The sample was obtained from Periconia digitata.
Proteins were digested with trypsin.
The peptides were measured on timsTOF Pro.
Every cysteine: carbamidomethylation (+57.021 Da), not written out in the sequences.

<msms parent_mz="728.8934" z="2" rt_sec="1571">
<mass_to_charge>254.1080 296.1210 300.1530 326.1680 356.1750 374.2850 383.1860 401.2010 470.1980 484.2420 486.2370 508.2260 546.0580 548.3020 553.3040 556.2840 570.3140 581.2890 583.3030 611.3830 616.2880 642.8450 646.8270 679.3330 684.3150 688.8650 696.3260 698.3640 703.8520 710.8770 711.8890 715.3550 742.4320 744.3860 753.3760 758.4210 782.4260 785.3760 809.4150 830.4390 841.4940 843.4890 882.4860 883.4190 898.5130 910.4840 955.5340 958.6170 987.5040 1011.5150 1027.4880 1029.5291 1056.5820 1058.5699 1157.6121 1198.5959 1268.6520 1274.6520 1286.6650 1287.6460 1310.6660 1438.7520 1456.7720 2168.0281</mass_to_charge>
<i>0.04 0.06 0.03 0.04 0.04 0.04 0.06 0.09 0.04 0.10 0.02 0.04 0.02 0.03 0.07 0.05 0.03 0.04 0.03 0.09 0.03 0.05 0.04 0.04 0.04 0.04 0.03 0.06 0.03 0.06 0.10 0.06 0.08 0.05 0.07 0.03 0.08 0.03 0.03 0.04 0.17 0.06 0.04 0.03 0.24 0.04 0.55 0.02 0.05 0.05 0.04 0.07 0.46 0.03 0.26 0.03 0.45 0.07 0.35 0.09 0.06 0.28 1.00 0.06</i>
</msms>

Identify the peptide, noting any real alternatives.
{"GIETTGGVMTHLIK": 0.99}

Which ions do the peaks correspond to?
b3 300.1530, b4-H2O 383.1860, b4 401.2010, b5-H2O 484.2420, y11-H2O²⁺ 570.3140, y5 611.3830, b7 616.2880, b13-H2O²⁺ 646.8270, b8 715.3550, y6 742.4320, y7 841.4940, y8 898.5130, y9 955.5340, y10 1056.5820, y11 1157.6121, y12-H2O 1268.6520, y12 1286.6650, b13 1310.6660, precursor 1456.7720

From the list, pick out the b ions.
b3, b4, b7, b8 and b13.

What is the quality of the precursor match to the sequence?
Referenced to the computed m/z of 728.8951, the error is -2.3 ppm.

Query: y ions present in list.
y5, y6, y7, y8, y9, y10, y11 and y12.

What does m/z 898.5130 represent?
m/z 898.5130 is assigned as y8, that is, the last 8 residues (GVMTHLIK), charge 1+.